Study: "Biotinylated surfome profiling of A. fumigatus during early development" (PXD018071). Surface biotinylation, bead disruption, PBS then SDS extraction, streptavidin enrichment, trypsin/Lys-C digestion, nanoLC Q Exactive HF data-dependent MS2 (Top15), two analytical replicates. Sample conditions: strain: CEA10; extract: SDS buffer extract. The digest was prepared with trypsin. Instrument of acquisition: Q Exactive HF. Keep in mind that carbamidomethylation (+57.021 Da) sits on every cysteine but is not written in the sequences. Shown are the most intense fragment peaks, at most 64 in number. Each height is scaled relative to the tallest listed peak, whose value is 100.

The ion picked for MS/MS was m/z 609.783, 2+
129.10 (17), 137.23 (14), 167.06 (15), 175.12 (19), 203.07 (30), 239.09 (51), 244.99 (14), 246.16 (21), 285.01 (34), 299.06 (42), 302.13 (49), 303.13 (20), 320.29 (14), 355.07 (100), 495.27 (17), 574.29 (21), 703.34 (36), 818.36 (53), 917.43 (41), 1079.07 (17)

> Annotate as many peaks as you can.
175.12 (y1) | 203.07 (b2) | 246.16 (y2) | 302.13 (b3) | 574.29 (y5) | 703.34 (y6) | 818.36 (y7) | 917.43 (y8)

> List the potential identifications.
#1 SDVVDEQAEAR (0.99)

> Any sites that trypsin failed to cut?
No.

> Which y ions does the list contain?
y1, y2, y5, y6, y7 and y8.